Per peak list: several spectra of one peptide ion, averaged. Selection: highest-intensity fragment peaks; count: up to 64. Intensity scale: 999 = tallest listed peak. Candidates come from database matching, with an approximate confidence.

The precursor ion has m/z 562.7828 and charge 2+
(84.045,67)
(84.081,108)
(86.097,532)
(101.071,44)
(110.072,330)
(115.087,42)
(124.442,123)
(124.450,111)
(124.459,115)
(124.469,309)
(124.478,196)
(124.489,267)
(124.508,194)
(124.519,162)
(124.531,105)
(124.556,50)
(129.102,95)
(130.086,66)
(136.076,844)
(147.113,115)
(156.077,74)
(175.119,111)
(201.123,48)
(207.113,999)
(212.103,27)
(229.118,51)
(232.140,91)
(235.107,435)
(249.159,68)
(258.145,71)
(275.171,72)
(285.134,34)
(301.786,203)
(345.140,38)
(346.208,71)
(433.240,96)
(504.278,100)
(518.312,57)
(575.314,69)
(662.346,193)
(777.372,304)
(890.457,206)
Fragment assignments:
  84.045 Imm-Q-NH3
  84.081 Imm-K-NH3
  86.097 Imm-L/I
  101.071 Imm-Q
  129.102 y1-H2O
  130.086 y1-NH3
  136.076 Imm-Y
  147.113 y1
  201.123 internal-LD-CO
  207.113 a2
  229.118 internal-LD
  235.107 b2
  258.145 y2-NH3
  275.171 y2
  345.140 internal-DSAA
  346.208 y3
  433.240 y4
  504.278 y5
  575.314 y6
  662.346 y7
  777.372 y8
  890.457 y9
Best match: AYLDSAASAQK
Confidence: 0.99
Modified residues: none
Formula: C48H77N13O18
Theoretical neutral mass: 1123.5510 Da
Bond coverage: 9 of 10
From protein: Cysteine desulfurase (sufS, P77444)
Position in protein: 25-35
Organism: Escherichia coli

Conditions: In terms of species, the sample is from Escherichia coli. Precursors were fragmented using HCD.